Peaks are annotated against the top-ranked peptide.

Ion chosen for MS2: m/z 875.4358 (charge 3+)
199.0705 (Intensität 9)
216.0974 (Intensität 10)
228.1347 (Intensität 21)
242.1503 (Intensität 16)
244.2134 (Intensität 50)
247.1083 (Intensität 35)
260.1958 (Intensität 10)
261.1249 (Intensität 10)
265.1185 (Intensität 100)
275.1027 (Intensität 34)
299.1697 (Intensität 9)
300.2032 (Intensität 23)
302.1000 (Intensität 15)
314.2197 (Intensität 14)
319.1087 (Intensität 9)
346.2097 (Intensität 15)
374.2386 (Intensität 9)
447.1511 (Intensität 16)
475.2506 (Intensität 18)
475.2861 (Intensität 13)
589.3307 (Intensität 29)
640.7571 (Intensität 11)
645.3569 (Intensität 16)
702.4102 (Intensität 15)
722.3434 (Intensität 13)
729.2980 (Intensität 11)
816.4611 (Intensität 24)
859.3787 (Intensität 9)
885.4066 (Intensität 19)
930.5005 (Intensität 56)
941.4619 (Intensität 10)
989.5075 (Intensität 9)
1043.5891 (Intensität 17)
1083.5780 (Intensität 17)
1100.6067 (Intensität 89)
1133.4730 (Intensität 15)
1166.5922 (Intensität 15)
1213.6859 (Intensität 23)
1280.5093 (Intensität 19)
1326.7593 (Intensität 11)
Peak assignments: y2 +IK 260.1958, y3 +N 374.2386, y4 +T 475.2861, y5 +N 589.3307, y6 +L 702.4102, y7 +N 816.4611, y8 +N 930.5005, y9 +I 1043.5891, y10 +G 1100.6067, y11 +L 1213.6859, y12 +L 1326.7593, y21^2 1166.5922, y10-17 1083.5780, b2-18 275.1027, b4-18 447.1511, b10-18 1133.4730, b11-18 1280.5093, b11-18^2 640.7571, a2 265.1185, internal NT 216.0974, internal IN 228.1347, internal LM(ox) 261.1249
Putative peptide: EYGDSENDKLM(ox)LLGINNLNTNIK (confident, 99%)
PTMs: oxidation on M11
Error: +2.1 ppm
Intensity explained: 65%
Backbone bonds with an ion: 12 of 22
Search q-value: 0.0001
Species: Entamoeba histolytica
Order not shown by the fragments: E1-Y2, G3-M11, I22-K23

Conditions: Species of origin: Entamoeba histolytica HM-1:IMSS. Sample details: strain: HM-1:IMSS; material: trophozoites; genotype: HA-EhRacM overexpression; treatment: DSP crosslinking; medium: BIS medium; extract: anti-HA co-immunoprecipitation eluate. The sample was digested using trypsin. Instrument | Orbitrap Fusion Lumos.